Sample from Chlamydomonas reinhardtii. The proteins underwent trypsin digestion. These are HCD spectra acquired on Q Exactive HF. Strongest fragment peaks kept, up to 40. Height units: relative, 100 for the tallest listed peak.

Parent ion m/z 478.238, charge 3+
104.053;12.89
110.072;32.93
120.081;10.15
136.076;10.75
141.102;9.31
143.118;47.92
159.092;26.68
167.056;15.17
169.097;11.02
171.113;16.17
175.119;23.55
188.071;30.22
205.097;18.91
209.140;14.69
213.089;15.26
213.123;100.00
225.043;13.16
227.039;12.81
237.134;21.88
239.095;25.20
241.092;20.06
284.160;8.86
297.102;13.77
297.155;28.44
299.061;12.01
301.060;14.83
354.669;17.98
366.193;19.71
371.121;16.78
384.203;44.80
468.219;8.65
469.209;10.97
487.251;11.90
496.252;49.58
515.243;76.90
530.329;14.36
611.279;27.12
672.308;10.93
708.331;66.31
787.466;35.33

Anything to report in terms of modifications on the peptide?
No modification to report.

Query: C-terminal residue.
Arginine, written R.

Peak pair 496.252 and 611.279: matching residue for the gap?
The step is 115.027; aspartate (D) has residue mass 115.027 and matches it.

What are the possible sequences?
HVFMPLPDYASR (prob. 99%)

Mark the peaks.
515.243: b4, 708.331: y6, 496.252: y4, 384.203: b3, 110.072: immonium H, 611.279: y5, 175.119: y1, 237.134: b2, 366.193: b3-H2O, 354.669: y6++, 213.089: PD internal, 209.140: a2, 104.053: immonium M, 487.251: a4, 136.076: immonium Y, 120.081: immonium F